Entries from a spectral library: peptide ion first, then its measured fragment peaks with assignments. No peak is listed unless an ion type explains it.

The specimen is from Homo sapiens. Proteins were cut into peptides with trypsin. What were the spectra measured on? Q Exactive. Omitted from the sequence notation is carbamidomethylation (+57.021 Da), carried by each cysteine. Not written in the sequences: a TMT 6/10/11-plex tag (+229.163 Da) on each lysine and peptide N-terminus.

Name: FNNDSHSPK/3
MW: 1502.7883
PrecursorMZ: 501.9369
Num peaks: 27
110.071 100 imm H
120.081 2 imm F
197.103 7 internal SH-CO
207.088 2 internal SH-H2O
225.098 17 internal SH
230.170 46 cleaved tag
237.168 3 y2^2
294.120 2 internal SHS-H2O
312.130 2 internal SHS
349.244 4 a1
376.276 41 y1
377.238 11 b1
463.286 2 a2
472.725 2 b6^2
473.329 70 y2
491.281 13 b2
542.349 4 y3-H2O
560.361 21 y3
577.329 6 a3
588.296 2 b3-NH3
605.324 11 b3
679.408 5 y4-H2O
703.326 5 b4-NH3
720.351 82 b4
779.388 13 a5
789.373 13 b5-H2O
807.383 37 b5
Reliability: very high

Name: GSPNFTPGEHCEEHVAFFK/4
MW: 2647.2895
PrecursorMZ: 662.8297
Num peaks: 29
110.071 71 imm H
120.081 74 imm F
212.102 6 internal PN
230.170 53 cleaved tag
284.122 5 internal PGE
287.192 9 b1
346.228 7 a2
374.223 46 b2
376.275 45 y1
419.123 7 internal CEE
421.183 6 internal PGEH
523.343 27 y2
556.182 9 internal EHCE
557.325 21 a4
585.319 100 b4
670.412 36 y3
704.391 28 a5
710.253 8 internal PGEHCE
732.387 27 b5
741.450 66 y4
766.873 5 y10^2
771.847 8 b12^2
805.440 9 a6
833.437 18 b6
836.368 12 b13^2
840.516 21 y5
977.573 8 y6
1395.701 6 y9
1815.863 9 y13
Reliability: very high

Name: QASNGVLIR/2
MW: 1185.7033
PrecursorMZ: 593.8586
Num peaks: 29
112.087 10 imm R-NH3
158.092 17 y1-NH3
175.119 100 y1
199.181 17 internal LI-CO
227.176 7 internal LI
230.170 77 cleaved tag
270.182 3 internal GVL
271.141 4 internal NGV
271.177 19 y2-NH3
288.204 8 y2
330.234 28 a1
358.229 43 b1
384.264 7 y3-NH3
401.282 9 y3
429.268 19 b2
516.297 9 b3
557.377 8 y5
630.339 16 b4
654.395 4 y6-NH3
659.365 4 a5
671.422 6 y6
687.363 83 b5
758.441 39 a6
769.407 5 b6-NH3
786.431 77 b6
829.491 36 y8
871.525 2 a7
882.492 4 b7-NH3
899.514 39 b7
Reliability: very high

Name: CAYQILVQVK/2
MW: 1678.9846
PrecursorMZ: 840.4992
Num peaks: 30
101.071 8 imm Q
136.076 6 imm Y
227.175 5 internal IL
228.134 4 internal VQ
230.170 100 cleaved tag
242.150 4 internal QI
292.129 10 internal YQ
362.206 29 a1
363.165 6 internal AYQ
376.275 37 y1
390.201 56 b1
405.213 5 internal YQI
433.243 20 a2
461.238 41 b2
475.344 14 y2
585.391 3 y3-H2O
596.307 20 a3
603.401 12 y3
624.301 45 b3
702.471 9 y4
724.364 20 a4
752.360 86 b4
815.555 5 y5
837.450 10 a5
848.421 4 b5-NH3
865.444 27 b5
950.528 3 a6
978.528 20 b6
1049.607 3 a7
1077.596 4 b7
Reliability: very high

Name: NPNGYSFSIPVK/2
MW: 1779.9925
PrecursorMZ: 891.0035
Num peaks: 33
120.081 9 imm F
136.076 8 imm Y
207.113 3 internal SF-CO
212.103 7 internal PN
230.170 100 cleaved tag
235.108 3 internal SF
269.125 11 internal PNG
308.123 2 internal GYS
316.218 20 a1
322.139 3 internal SFS
344.213 42 b1
376.276 36 y1
432.188 4 internal PNGY
441.267 4 b2
475.345 7 y2
527.314 3 a3
555.310 8 b3
572.397 51 y3
584.336 2 a4
612.330 9 b4
685.480 3 y4
747.399 10 a5
775.393 9 b5
834.436 3 a6
844.415 3 b6-H2O
862.424 12 b6
981.499 5 a7
1006.612 2 y7
1009.496 7 b7
1068.532 7 a8
1078.517 7 b8-H2O
1079.500 3 b8-NH3
1096.524 10 b8
Reliability: very high

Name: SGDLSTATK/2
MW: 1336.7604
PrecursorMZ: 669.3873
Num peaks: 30
201.123 2 internal LS
230.170 96 cleaved tag
289.207 9 a1
317.202 13 b1
346.229 3 a2
374.223 6 b2
376.275 28 y1
471.239 2 b3-H2O
477.323 19 y2
489.250 100 b3
548.360 13 y3
574.339 5 a4
602.334 17 b4
649.407 9 y4
661.370 9 a5
671.355 6 b5-H2O
689.367 24 b5
736.439 12 y5
762.419 10 a6
772.403 10 b6-H2O
790.413 14 b6
833.455 7 a7
843.439 3 b7-H2O
849.522 12 y6
861.450 9 b7
934.498 2 a8
944.490 2 b8-H2O
962.498 5 b8
964.546 3 y7
1021.571 2 y8
Reliability: very high